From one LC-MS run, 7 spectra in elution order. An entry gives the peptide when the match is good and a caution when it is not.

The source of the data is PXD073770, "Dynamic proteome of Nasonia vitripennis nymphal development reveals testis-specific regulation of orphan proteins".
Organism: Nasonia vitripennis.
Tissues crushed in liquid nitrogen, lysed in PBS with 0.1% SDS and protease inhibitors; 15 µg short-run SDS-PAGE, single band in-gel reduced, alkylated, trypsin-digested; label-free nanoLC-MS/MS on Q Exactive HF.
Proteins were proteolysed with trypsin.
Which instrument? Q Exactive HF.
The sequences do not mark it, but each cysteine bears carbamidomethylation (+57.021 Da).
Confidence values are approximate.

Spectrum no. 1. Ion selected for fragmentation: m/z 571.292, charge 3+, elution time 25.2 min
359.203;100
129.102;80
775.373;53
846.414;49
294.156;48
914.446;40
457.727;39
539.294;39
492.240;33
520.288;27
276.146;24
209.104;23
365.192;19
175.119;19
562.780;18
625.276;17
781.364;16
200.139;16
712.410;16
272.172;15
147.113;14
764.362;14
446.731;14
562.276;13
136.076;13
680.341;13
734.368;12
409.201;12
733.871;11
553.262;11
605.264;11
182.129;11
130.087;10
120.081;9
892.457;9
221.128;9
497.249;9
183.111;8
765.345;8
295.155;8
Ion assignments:
y1 +R: 175.12
y2 +P: 272.17
y12++: 733.87
y12++ iso1: 734.37
Potential peptides:
* NQSLRTEIDNHEPR with an M+3 precursor [0.40]
* another sequence or form [0.60]

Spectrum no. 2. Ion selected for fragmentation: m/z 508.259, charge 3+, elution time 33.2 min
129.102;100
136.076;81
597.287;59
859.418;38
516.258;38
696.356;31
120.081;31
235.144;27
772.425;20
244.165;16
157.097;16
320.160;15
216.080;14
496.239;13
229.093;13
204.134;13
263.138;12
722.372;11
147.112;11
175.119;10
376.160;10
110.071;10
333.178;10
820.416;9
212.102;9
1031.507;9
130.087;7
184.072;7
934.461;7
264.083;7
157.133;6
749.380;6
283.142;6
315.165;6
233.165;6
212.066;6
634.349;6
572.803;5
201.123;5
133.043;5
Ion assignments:
y1 +R: 175.12
y5: 634.35
y6 +D: 749.38
y7 +A: 820.42
y8 +N: 934.46
y9 +P: 1031.51
y9++: 516.26
y10++ +L: 572.80
b2 +NN: 229.09
b3 +F: 376.16
b2-NH3: 212.07
int(PNA): 283.14
imm(F): 120.08
Potential peptides:
* NNFLPNADETTKR with an M+3 precursor [0.99]
Theoretical neutral mass: 1518.7427 Da
Explained intensity: 22%
Backbone bonds with an ion: 8 of 12

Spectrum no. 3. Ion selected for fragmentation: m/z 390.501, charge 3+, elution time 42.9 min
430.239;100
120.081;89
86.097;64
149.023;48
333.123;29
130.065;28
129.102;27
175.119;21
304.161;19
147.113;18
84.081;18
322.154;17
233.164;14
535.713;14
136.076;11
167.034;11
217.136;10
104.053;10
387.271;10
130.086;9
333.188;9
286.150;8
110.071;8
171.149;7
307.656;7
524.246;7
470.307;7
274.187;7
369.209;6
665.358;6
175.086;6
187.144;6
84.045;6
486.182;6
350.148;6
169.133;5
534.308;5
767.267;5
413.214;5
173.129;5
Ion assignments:
y1 +R: 175.12
y2 +E: 304.16
y7++: 486.18
y8++ +V: 535.71
y2-H2O: 286.15
a2: 171.15
imm(E-H2O): 84.05
Potential peptides:
* VVNDWVDER and a calcium ion in place of two protons (+37.947 Da), position not fixed by the fragments [0.40]
* another sequence or form [0.60]

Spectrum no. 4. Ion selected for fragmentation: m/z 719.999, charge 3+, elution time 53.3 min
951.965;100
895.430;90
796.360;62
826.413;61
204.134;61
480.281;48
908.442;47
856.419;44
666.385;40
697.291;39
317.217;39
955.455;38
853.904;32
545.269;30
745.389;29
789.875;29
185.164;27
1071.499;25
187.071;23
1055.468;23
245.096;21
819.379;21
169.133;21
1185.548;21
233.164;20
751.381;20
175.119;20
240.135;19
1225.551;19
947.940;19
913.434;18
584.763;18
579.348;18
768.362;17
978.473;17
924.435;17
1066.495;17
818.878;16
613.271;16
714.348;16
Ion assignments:
y2 +GK: 204.13
y3 +L: 317.22
y4 +Y: 480.28
y5 +V: 579.35
y6 +S: 666.39
y7 +C: 826.41
y8 +E: 955.46
y13++: 789.88
b2 +EG: 187.07
b8: 913.43
y9-NH3: 1066.50
y10-H2O: 1225.55
y10-H2O++: 613.27
b6-H2O: 697.29
b7-H2O: 796.36
b8-H2O: 895.43
b9-H2O: 1055.47
Potential peptides:
* EGVEYHVVCQECSVYLGK with an M+2 precursor [0.99]
Theoretical neutral mass: 2154.9714 Da
Explained intensity: 51%
Backbone bonds with an ion: 10 of 17

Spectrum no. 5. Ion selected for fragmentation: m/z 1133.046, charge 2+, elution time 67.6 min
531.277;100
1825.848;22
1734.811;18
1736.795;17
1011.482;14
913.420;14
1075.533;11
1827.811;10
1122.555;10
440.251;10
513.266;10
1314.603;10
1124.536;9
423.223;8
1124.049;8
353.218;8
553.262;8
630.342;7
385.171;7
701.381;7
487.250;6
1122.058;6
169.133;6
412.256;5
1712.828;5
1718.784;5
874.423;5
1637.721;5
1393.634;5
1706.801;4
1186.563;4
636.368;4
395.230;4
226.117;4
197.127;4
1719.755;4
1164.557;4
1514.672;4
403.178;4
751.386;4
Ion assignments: nothing assigned
Potential peptides: unassigned

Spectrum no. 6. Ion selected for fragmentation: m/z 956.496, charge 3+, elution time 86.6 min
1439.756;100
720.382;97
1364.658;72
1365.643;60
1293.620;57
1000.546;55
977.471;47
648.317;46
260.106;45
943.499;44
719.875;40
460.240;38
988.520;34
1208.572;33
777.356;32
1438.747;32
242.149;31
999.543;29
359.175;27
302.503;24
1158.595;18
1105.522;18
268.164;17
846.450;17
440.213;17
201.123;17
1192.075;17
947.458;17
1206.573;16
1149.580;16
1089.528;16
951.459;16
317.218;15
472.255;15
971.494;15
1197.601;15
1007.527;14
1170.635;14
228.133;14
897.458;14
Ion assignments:
y3 +GLK: 317.22
y6 +SDE: 648.32
y7 +E: 777.36
y9 +SL: 977.47
y10 +Q: 1105.52
y11 +T: 1206.57
y12 +S: 1293.62
y13 +A: 1364.66
b2 +VC: 260.11
b3 +V: 359.18
b4 +L: 472.26
b7 +FNI: 846.45
b9 +AA: 988.52
b9-NH3: 971.49
Potential peptides:
* VCVLFNIAALQSSVASTQSLESDEGLK with an M+1 precursor [0.98]
Theoretical neutral mass: 2865.4430 Da
Explained intensity: 36%
Backbone bonds with an ion: 13 of 26

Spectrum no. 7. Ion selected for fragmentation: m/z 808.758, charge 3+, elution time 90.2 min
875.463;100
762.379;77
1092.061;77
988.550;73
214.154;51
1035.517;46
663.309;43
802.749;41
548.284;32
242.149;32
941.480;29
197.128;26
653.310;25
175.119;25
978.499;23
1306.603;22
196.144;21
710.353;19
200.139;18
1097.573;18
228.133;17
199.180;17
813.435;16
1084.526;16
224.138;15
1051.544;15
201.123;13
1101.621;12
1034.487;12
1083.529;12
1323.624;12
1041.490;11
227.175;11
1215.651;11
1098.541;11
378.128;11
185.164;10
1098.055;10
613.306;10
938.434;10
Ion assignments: nothing assigned
Potential peptides: no peptide assigned